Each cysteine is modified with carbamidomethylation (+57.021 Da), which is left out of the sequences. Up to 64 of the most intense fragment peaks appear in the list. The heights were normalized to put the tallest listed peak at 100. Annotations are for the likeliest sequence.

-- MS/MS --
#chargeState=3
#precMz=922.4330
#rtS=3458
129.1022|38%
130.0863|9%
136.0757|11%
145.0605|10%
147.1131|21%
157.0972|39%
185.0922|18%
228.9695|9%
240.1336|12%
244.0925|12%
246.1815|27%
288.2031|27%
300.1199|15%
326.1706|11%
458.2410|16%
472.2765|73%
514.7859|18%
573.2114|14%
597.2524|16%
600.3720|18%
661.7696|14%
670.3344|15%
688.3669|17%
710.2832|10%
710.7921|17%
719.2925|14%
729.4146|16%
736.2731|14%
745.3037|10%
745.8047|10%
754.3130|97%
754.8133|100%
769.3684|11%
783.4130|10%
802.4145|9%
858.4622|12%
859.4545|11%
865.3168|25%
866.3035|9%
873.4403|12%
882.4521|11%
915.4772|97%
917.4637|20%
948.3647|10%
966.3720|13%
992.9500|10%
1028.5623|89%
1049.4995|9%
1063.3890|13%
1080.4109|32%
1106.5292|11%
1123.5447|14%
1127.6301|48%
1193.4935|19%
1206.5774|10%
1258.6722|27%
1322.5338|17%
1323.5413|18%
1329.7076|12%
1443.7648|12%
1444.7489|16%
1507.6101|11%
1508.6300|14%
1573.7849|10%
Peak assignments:
129.10,y1-H2O+
130.09,y1-NH3+
136.08,imm. Y
145.06,int. GS
147.11,y1+
157.10,a2+
185.09,b2+
244.09,int. EN
246.18,y2+
300.12,b3+
326.17,int. PEV
458.24,y8++
472.28,y4+
514.79,y9++
573.21,b6+
600.37,y5+
729.41,y6+
736.27,b7+
858.46,y7+
865.32,b8+
915.48,y8+
948.36,b9-H2O+
966.37,b9+
1028.56,y9+
1063.39,b10-NH3+
1080.41,b10+
1127.63,y10+
1193.49,b11+
1258.67,y11+
1322.53,b12+
1323.54,b12+ 13C
1329.71,y12+
1443.76,y13+
1507.61,b14+
Proposed peptides:
1) SPDGSEYETNLENAMVIGEEKPEVK (65%)
2) PSDGSEYETNLENAMVIGEEKPEVK (35%)
The peaks leave doubt about the order of one residue pair.

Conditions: Experimental condition: organism: Metallosphaera javensis and Candidatus Micrarchaeota ARM-1; material: whole cells; treatment: co-culture with symbiont ARM-1. Proteins were subjected to digestion with trypsin. Acquired on Orbitrap Exploris 480 with HCD.